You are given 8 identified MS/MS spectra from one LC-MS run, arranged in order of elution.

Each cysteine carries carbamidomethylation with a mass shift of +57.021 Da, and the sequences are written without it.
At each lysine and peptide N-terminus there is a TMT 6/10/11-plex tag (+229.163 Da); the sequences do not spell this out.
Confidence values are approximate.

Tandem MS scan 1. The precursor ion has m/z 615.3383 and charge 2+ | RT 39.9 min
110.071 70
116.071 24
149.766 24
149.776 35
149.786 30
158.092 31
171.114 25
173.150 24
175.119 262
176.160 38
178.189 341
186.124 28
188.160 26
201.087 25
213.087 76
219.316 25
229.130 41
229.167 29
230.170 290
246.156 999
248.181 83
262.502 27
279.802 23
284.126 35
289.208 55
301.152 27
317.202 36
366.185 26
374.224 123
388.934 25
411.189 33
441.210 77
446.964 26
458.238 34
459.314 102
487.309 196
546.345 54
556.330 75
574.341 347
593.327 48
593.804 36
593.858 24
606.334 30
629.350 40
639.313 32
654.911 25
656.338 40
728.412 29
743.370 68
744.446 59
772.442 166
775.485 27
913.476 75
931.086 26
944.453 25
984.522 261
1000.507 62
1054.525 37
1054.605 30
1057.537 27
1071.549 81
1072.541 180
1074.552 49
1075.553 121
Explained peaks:
- 175.119: y1
- 246.156: y2
- 458.238: y4
- 656.338: y6
- 743.370: y7
- 913.476: y9
- 317.202: b1
- 374.224: b2
- 487.309: b3
- 574.341: b4
- 772.442: b6
- 984.522: b8
- 158.092: y1-17
- 229.130: y2-17
- 441.210: y4-17
- 639.313: y6-17
- 556.330: b4-18
- 289.208: a1
- 459.314: a3
- 546.345: a4
- 744.446: a6
- 606.334: prec-18^2
- 171.114: int(GL)
- 213.087: int(PD)
- 284.126: int(PDA)
- 411.189: int(PTPD)
- 230.170: tag ion
Top candidate: SGLSPTPDAR, probability 0.99
Calculated monoisotopic mass: 1228.6615 Da; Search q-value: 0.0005; Residues the ladder does not order: P5-T6, P7-D8

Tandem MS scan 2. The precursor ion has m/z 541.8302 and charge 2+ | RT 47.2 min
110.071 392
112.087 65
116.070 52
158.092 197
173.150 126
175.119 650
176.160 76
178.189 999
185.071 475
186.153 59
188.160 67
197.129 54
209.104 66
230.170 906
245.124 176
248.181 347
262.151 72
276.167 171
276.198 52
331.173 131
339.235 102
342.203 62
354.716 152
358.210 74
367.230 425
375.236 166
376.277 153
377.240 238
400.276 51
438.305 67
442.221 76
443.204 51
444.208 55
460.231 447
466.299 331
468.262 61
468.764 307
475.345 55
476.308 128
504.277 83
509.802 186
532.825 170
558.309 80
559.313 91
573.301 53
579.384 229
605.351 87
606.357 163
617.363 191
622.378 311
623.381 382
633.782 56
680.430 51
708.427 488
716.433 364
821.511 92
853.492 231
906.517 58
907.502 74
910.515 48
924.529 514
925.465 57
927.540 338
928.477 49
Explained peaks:
- 175.119: y1
- 262.151: y2
- 375.236: y3
- 504.277: y4
- 617.363: y5
- 716.433: y6
- 367.230: b1
- 466.299: b2
- 579.384: b3
- 708.427: b4
- 354.716: b4^2
- 821.511: b5
- 158.092: y1-17
- 245.124: y2-17
- 358.210: y3-17
- 339.235: a1
- 438.305: a2
- 680.430: a4
- 532.825: prec-18^2
- 342.203: int(VLE)
- 110.071: Imm-H
- 112.087: Imm-R-17
- 230.170: tag ion
Top candidate: HVLEISR, probability 0.99
Calculated monoisotopic mass: 1081.6447 Da; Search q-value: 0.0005; Residues the ladder does not order: none

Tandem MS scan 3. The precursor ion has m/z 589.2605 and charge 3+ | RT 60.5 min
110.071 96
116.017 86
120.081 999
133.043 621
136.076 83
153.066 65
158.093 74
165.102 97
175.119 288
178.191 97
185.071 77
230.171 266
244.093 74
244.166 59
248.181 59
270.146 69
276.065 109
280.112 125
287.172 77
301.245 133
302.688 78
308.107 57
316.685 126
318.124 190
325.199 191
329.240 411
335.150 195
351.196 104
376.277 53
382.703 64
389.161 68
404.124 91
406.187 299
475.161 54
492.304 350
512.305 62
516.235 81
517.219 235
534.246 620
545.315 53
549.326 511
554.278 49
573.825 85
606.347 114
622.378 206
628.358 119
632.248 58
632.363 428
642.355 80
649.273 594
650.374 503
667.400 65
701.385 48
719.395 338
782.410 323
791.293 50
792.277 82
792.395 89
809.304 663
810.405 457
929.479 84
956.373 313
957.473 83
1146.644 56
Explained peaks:
- 175.119: y1
- 335.150: y2
- 406.187: y3
- 534.246: y4
- 649.273: y5
- 809.304: y6
- 956.373: y7
- 329.240: b1
- 492.304: b2
- 549.326: b3
- 650.374: b4
- 810.405: b5
- 957.473: b6
- 158.093: y1-17
- 318.124: y2-17
- 389.161: y3-17
- 516.235: y4-18
- 517.219: y4-17
- 632.248: y5-17
- 791.293: y6-18
- 792.277: y6-17
- 632.363: b4-18
- 792.395: b5-18
- 301.245: a1
- 622.378: a4
- 782.410: a5
- 929.479: a6
- 244.093: int(DQ)
- 276.065: int(CD)
- 280.112: int(CF-28)
- 308.107: int(CF)
- 404.124: int(CDQ)
- 475.161: int(CDQA)
- 120.081: Imm-F
- 133.043: Imm-C(cam)
- 136.076: Imm-Y
- 230.171: tag ion
Top candidate: VYGTCFCDQACR, probability 0.99
Calculated monoisotopic mass: 1764.7585 Da; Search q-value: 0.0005; Residues the ladder does not order: none

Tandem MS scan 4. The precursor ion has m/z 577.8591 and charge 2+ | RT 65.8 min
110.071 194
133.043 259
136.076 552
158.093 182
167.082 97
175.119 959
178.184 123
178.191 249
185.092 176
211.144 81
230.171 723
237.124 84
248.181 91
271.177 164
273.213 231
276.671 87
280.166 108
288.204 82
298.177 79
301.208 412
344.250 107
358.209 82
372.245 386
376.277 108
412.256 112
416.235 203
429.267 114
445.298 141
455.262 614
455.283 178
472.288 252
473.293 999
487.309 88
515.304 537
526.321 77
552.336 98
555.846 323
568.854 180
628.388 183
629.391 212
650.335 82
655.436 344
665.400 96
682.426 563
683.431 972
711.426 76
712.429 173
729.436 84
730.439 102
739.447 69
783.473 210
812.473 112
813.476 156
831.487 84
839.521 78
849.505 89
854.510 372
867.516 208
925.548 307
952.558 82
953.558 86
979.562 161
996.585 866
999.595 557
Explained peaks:
- 175.119: y1
- 288.204: y2
- 472.288: y4
- 682.426: y6
- 783.473: y7
- 854.510: y8
- 301.208: b1
- 372.245: b2
- 473.293: b3
- 683.431: b5
- 867.516: b7
- 158.093: y1-17
- 271.177: y2-17
- 358.209: y3-17
- 455.262: y4-17
- 665.400: y6-17
- 455.283: b3-18
- 552.336: b4-18
- 849.505: b7-18
- 273.213: a1
- 344.250: a2
- 445.298: a3
- 655.436: a5
- 839.521: a7
- 568.854: prec-18^2
- 167.082: int(PS-18)
- 185.092: int(PS)
- 211.144: int(PL)
- 280.166: int(LPS-18)
- 298.177: int(LPS)
- 230.171: tag ion
Top candidate: AATPLPSLR, probability 0.99
Calculated monoisotopic mass: 1153.7022 Da; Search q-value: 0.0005; Residues the ladder does not order: P4-L5, P6-S7

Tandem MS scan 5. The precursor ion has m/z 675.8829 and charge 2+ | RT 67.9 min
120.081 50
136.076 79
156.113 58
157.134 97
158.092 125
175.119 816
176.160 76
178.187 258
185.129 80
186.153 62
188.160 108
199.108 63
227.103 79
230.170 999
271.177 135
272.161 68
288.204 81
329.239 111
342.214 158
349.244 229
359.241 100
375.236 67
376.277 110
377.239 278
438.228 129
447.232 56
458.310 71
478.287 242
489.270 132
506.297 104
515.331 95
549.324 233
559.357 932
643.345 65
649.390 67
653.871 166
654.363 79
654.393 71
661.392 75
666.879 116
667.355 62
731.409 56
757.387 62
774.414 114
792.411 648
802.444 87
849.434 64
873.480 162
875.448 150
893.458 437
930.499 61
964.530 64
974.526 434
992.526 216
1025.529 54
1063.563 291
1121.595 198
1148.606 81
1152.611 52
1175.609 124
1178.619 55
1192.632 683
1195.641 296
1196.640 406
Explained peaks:
- 175.119: y1
- 288.204: y2
- 359.241: y3
- 458.310: y4
- 559.357: y5
- 802.444: y7
- 873.480: y8
- 974.526: y9
- 377.239: b1
- 478.287: b2
- 549.324: b3
- 792.411: b5
- 893.458: b6
- 992.526: b7
- 1063.563: b8
- 158.092: y1-17
- 271.177: y2-17
- 342.214: y3-17
- 875.448: b6-18
- 349.244: a1
- 964.530: a7
- 666.879: prec-18^2
- 157.134: int(AI-28)
- 185.129: int(AI)
- 272.161: int(TVA)
- 120.081: Imm-F
- 230.170: tag ion
Top candidate: FTAQDTVAIR, probability 0.99
Calculated monoisotopic mass: 1349.7506 Da; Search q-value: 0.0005; Residues the ladder does not order: Q4-D5

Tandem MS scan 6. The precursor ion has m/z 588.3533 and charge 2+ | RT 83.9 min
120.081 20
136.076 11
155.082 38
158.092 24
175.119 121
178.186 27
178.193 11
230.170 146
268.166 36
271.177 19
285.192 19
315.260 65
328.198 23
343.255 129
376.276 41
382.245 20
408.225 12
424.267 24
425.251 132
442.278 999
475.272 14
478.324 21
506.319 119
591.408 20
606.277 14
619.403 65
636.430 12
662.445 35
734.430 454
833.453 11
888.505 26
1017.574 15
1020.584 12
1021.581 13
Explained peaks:
- 175.119: y1
- 442.278: y4
- 833.453: y7
- 343.255: b1
- 506.319: b2
- 619.403: b3
- 734.430: b4
- 888.505: b6
- 158.092: y1-17
- 271.177: y2-17
- 328.198: y3-17
- 424.267: y4-18
- 425.251: y4-17
- 408.225: y7-18^2
- 315.260: a1
- 478.324: a2
- 591.408: a3
- 155.082: int(PG)
- 268.166: int(PGL)
- 136.076: Imm-Y
- 230.170: tag ion
Top candidate: LYLDPGLR, probability 0.99
Calculated monoisotopic mass: 1174.6913 Da; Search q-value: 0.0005; Residues the ladder does not order: P5-G6

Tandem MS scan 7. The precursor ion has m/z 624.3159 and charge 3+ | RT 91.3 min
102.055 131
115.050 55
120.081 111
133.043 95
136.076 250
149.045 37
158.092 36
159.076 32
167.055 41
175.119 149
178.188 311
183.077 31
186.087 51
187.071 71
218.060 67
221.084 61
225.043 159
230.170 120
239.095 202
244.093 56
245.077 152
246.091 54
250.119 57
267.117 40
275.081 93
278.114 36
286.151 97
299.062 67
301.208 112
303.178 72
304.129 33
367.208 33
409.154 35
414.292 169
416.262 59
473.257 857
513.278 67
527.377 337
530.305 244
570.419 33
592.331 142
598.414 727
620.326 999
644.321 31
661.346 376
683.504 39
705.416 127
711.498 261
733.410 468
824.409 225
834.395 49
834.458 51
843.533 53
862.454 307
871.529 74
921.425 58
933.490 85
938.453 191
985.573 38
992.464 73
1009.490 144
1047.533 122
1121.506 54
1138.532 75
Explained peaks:
- 175.119: y1
- 303.178: y2
- 416.262: y3
- 530.305: y4
- 661.346: y5
- 824.409: y6
- 938.453: y7
- 1009.490: y8
- 1138.532: y9
- 301.208: b1
- 473.257: b3
- 620.326: b4
- 733.410: b5
- 862.454: b6
- 933.490: b7
- 1047.533: b8
- 158.092: y1-17
- 286.151: y2-17
- 513.278: y4-17
- 644.321: y5-17
- 921.425: y7-17
- 992.464: y8-17
- 1121.506: y9-17
- 592.331: a4
- 705.416: a5
- 834.458: a6
- 186.087: int(AN)
- 246.091: int(MN)
- 250.119: int(NY-28)
- 278.114: int(NY)
- 409.154: int(NYM)
- 102.055: Imm-E
- 120.081: Imm-F
- 136.076: Imm-Y
- 230.170: tag ion
Top candidate: AGDFLEANYMNLQR, probability 0.99
Calculated monoisotopic mass: 1869.9246 Da; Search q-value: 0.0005; Residues the ladder does not order: G2-D3

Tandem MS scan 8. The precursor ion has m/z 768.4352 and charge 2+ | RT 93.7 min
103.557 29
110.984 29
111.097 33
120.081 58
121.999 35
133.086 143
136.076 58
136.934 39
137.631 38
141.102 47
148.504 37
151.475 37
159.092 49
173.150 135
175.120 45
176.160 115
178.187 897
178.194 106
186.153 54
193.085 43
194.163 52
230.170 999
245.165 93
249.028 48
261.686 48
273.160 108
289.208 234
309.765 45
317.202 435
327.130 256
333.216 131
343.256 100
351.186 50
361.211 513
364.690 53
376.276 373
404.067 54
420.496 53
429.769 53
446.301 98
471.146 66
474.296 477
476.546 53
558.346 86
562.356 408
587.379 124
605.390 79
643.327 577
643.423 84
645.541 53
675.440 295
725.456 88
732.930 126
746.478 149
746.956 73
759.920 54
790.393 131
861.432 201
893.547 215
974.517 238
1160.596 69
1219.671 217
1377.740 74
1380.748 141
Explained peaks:
- 376.276: y1
- 562.356: y2
- 675.440: y3
- 746.478: y4
- 893.547: y5
- 1219.671: y8
- 317.202: b1
- 643.327: b4
- 790.393: b5
- 861.432: b6
- 974.517: b7
- 1160.596: b8
- 289.208: a1
- 759.920: prec-17^2
- 327.130: int(PND)
- 120.081: Imm-F
- 159.092: Imm-W
- 230.170: tag ion
Top candidate: SPNDFALWK, probability 0.99
Calculated monoisotopic mass: 1534.8550 Da; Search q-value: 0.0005; Residues the ladder does not order: P2-D4

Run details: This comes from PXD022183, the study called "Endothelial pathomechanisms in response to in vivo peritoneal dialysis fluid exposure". Sample species: Homo sapiens. The proteins had been digested by trypsin. Mass spectrometer Q Exactive, fragmentation HCD.